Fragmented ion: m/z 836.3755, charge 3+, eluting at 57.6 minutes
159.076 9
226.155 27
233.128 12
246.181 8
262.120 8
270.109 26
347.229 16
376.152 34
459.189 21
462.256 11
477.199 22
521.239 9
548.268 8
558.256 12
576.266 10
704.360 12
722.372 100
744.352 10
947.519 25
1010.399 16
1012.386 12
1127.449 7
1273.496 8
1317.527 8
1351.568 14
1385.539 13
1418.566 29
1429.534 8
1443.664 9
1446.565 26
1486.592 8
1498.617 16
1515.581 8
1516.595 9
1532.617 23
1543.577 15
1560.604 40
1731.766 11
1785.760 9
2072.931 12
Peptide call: GTEFNNLC[+57.0215]QSSGENPKPYDTVK with a sodium ion in place of a proton (+21.982 Da) (unlocalised), low, 40%
Fragment matches: 246.181: y2, 347.229: y3, 462.256: y4, 722.372: y6, 947.519: y8, 1443.664: y13, 1731.766: y15, 2072.931: y18, 159.076: b2, 1446.565: b13, 1560.604: b14, 1785.760: b16, 704.360: y6-H2O, 270.109: b3-H2O, 1429.534: b13-NH3, 1543.577: b14-NH3, 1418.566: a13, 226.155: int. PK, 262.120: int. FN, 376.152: int. PYD, 477.199: int. PYDT, 576.266: int. PYDTV

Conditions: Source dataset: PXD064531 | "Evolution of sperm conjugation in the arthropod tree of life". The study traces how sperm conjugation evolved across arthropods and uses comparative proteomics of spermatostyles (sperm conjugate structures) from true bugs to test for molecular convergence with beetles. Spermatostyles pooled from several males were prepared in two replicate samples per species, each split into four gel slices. Conditions of this sample: organism: Cuerna striata; material: spermatostyles (pooled from several males); extract: SDS-PAGE gel slice, in-gel tryptic digest; fraction: gel slice 3. Digestion protease: trypsin. Note that the instrument was Orbitrap Fusion Lumos.